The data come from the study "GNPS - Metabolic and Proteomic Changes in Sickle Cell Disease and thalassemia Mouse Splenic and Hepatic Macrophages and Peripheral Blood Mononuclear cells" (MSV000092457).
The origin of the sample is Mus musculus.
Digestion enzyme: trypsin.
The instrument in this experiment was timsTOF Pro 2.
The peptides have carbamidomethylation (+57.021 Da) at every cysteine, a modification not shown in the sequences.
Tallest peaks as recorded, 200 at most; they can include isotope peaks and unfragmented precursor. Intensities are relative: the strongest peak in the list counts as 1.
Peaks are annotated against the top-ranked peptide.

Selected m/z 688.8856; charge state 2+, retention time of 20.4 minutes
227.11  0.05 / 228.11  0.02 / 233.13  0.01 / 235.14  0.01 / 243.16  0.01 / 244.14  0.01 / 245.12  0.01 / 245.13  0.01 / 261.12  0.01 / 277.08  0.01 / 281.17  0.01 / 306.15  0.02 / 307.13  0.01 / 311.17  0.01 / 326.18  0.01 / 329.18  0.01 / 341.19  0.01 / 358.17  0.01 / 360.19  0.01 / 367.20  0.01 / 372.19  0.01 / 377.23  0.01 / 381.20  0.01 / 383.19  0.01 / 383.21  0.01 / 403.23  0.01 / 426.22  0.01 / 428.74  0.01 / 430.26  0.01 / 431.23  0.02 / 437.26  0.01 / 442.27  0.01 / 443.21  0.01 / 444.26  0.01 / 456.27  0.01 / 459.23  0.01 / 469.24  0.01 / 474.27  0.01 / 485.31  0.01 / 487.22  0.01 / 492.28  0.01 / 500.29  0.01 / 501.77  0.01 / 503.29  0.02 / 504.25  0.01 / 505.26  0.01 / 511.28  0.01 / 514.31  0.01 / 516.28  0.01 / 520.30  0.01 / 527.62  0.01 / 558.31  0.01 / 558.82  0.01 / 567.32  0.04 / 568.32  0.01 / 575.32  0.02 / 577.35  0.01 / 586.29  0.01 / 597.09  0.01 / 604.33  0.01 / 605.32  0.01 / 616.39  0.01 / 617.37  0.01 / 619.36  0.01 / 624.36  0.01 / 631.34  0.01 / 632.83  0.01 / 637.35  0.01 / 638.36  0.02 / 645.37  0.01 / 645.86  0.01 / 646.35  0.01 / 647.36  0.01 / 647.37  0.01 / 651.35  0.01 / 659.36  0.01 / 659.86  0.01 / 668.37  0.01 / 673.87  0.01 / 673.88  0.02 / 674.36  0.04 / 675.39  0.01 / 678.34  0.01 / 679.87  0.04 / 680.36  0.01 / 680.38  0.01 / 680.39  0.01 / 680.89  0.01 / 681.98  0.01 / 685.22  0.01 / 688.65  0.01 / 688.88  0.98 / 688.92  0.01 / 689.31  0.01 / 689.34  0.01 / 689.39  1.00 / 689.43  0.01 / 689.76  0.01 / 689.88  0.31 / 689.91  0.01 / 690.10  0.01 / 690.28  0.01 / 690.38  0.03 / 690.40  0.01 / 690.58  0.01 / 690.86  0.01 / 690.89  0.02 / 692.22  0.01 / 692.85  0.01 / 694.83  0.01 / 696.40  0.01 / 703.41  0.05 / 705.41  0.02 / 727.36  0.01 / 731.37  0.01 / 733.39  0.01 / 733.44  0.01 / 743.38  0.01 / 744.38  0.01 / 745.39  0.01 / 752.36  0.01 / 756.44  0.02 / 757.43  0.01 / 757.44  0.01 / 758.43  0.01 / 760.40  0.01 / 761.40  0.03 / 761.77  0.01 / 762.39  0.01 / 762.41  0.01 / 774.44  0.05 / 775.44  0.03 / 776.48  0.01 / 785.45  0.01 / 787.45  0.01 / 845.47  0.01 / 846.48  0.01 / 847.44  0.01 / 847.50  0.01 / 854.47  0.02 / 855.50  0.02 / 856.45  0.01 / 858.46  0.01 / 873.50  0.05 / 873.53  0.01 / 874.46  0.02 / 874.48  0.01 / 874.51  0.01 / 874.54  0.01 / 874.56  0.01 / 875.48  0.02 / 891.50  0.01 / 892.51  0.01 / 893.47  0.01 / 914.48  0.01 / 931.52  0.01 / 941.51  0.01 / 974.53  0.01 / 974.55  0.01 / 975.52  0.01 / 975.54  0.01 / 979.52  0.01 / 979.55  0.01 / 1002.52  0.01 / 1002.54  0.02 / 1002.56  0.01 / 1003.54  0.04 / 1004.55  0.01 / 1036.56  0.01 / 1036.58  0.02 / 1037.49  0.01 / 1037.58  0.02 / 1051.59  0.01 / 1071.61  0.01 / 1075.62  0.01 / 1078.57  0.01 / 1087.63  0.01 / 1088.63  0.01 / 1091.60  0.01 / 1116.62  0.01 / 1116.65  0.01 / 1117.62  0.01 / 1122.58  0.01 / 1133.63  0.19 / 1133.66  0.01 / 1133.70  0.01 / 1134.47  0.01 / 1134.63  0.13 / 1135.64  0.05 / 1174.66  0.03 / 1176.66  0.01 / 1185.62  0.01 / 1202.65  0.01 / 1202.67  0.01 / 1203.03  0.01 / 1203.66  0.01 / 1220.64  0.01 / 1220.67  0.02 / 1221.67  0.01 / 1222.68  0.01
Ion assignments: 503.29 y4, 703.41 y6, 774.44 y7, 873.53 y8, 437.26 y8++, 1036.58 y9, 1133.63 y10, 567.32 y10++, 645.37 y11++, 244.14 b2, 341.19 b3, 504.25 b4, 674.36 b6, 761.40 b7, 381.20 b7++, 874.48 b8, 1002.54 b9, 501.77 b9++, 558.31 b10++, 1202.65 b11, 245.13 y2-NH3, 756.44 y7-H2O, 757.43 y7-NH3, 855.50 y8-H2O, 1116.62 y10-NH3, 227.11 b2-NH3, 487.22 b4-NH3, 586.29 b5-NH3, 329.18 b6-NH3++, 743.38 b7-H2O, 372.19 b7-H2O++, 856.45 b8-H2O, 428.74 b8-H2O++, 1185.62 b11-NH3, 846.48 a8, 974.55 a9, 1174.66 a11, 679.87 prec-H2O++, 680.36 prec-NH3++, 688.88 prec++, 233.13 internal-PY-CO, 261.12 internal-PY, 360.19 internal-PYV, 431.23 internal-PYVA, 442.27 internal-SLQL, 631.34 internal-PYVASL, 645.86 y11++ M+1, 680.38 prec-H2O++ M+1, 744.38 b7-H2O M+1, 745.39 b7-H2O M+2, 757.44 y7-H2O M+1, 758.43 y7-NH3 M+1, 762.39 b7 M+1, 775.44 y7 M+1, 1037.58 y9 M+1
Matches:
- SRPYVASLQLSR | very strong, 99%
Mods: none
Molecular formula: C60H101N19O18
Monoisotopic mass: 1375.7572 Da
Matched intensity: 42%
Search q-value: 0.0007
Species: Mus musculus
Measured neutral mass: 1375.757 Da
Order not shown by the fragments: none